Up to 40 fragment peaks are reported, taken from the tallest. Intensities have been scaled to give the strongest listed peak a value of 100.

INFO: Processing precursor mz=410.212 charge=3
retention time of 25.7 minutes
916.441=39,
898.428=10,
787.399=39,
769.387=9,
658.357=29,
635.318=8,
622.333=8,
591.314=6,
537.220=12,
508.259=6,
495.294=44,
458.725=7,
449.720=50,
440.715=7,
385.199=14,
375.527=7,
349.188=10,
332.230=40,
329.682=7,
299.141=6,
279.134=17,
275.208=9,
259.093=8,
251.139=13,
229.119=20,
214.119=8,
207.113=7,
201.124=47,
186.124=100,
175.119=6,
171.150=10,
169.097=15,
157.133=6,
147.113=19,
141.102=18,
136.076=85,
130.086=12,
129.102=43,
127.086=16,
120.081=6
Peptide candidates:
- NVVEEYYGKK - 99%
Chemical formula: C56H85N13O18 | Monoisotopic mass: 1227.6136 Da | Matched intensity: 80% | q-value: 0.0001 | Measured neutral mass: 1227.614 Da | Residues whose order the peaks leave open: N1-V2
Ions assigned:
147.113,y1
275.208,y2
332.230,y3
495.294,y4
658.357,y5
329.682,y5++
787.399,y6
916.441,y7
458.725,y7++
508.259,y8++
214.119,b2
129.102,y1-H2O
130.086,y1-NH3
769.387,y6-H2O
385.199,y6-H2O++
898.428,y7-H2O
449.720,y7-H2O++
186.124,a2
201.124,internal VE-CO
229.119,internal VE
259.093,internal EE
349.188,internal YGK
136.076,imm(Y)

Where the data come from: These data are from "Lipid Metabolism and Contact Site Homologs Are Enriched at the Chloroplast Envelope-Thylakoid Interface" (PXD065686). The sample was prepared from Lathyrus oleraceus. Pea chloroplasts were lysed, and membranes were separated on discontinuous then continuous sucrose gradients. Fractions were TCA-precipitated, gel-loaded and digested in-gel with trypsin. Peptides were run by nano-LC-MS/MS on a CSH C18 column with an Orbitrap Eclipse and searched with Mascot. Recorded for this sample: material: chloroplast membrane fraction; extract: sucrose gradient membrane fraction, in-gel tryptic digest. Peptides were produced with trypsin as the protease. What were the spectra measured on? Orbitrap Eclipse.